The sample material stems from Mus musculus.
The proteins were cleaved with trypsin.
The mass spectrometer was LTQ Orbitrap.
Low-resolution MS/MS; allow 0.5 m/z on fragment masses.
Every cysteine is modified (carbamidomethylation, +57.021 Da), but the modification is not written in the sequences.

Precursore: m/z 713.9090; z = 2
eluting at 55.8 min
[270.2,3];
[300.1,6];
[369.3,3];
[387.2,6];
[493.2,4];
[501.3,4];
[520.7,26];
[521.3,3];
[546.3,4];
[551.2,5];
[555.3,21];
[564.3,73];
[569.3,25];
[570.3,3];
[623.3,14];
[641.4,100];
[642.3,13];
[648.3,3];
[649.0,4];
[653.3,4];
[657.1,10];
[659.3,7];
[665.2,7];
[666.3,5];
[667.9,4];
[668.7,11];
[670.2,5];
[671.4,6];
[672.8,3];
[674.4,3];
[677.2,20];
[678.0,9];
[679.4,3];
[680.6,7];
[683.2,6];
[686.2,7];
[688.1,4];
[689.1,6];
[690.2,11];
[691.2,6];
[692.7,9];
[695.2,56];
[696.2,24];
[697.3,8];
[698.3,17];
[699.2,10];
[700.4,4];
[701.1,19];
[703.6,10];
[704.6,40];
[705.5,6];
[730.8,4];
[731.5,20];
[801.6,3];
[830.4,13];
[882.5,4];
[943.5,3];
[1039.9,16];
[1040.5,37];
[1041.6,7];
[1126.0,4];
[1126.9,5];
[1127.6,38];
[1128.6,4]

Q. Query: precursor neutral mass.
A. Using (m/z − 1.00728) × 2, the mass is 1425.803 Da.

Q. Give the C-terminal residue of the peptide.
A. Arginine (R).

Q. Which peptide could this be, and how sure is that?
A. IWSPLVTEEGK[Label:13C(6)]R[Label:13C(6)] (prob. 99%)

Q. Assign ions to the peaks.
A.
b2: 300.1
b3: 387.2
y4: 501.3
y9(2+): 520.7
y10-18(2+): 555.3
y10(2+): 564.3
a5: 569.3
parent-18(2+): 704.6
y6: 731.5
y7: 830.4
y8: 943.5
y9: 1040.5
y9 M+1: 1041.6
y10: 1127.6
y10 M+1: 1128.6

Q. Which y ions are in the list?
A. y4, y6, y7, y8, y9 and y10.

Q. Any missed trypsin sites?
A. No, none.

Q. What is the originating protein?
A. PDZ and LIM domain protein 1 (Pdlim1, O70400), residues 88 to 99.